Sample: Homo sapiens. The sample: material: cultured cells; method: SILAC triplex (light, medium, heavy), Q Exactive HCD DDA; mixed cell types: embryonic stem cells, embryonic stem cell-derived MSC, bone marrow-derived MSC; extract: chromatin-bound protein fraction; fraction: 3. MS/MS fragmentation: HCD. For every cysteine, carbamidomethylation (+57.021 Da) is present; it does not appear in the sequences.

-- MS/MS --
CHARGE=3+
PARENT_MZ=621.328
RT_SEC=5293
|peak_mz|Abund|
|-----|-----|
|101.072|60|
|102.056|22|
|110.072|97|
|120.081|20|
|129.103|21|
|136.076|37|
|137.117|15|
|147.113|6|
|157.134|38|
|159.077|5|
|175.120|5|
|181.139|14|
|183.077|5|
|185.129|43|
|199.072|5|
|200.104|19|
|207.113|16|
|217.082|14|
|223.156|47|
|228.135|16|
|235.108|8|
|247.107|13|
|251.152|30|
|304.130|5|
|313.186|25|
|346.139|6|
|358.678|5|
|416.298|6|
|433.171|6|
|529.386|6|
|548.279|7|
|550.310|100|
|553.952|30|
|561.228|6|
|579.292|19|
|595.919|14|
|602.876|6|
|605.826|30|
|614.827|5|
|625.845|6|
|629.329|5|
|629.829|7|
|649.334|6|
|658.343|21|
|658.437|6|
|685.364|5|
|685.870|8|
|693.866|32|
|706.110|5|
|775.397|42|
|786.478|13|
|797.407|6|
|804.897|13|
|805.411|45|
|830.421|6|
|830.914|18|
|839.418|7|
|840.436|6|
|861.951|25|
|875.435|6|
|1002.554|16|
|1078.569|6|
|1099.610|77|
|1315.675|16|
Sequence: LAQYASEPSEQELLRK (99%)
Intensity explained: 60%; Backbone bonds with an ion: 12 of 15; Species: Homo sapiens; Residues the ladder does not order: L1-A2, S9-E10, L14-R15
Matched peaks: 147.113 (y_1) | 416.298 (y_3) | 529.386 (y_4) | 658.437 (y_5) | 786.478 (y_6) | 1002.554 (y_8) | 1099.610 (y_9) | 550.310 (y_9++) | 614.827 (y_10++) | 1315.675 (y_11) | 658.343 (y_11++) | 693.866 (y_12++) | 775.397 (y_13++) | 839.418 (y_14++) | 185.129 (b_2) | 313.186 (b_3) | 129.103 (y_1-H2O) | 605.826 (y_10-H2O++) | 649.334 (y_11-H2O++) | 685.364 (y_12-NH3++) | 830.421 (y_14-H2O++) | 830.914 (y_14-NH3++) | 157.134 (a_2) | 159.077 (int. AS) | 199.072 (int. SE-H2O) | 200.104 (int. AQ) | 207.113 (int. YA-CO) | 217.082 (int. SE) | 235.108 (int. YA) | 101.072 (Q immonium) | 102.056 (E immonium) | 136.076 (Y immonium) | 685.870 (y_12-NH3++ isotope)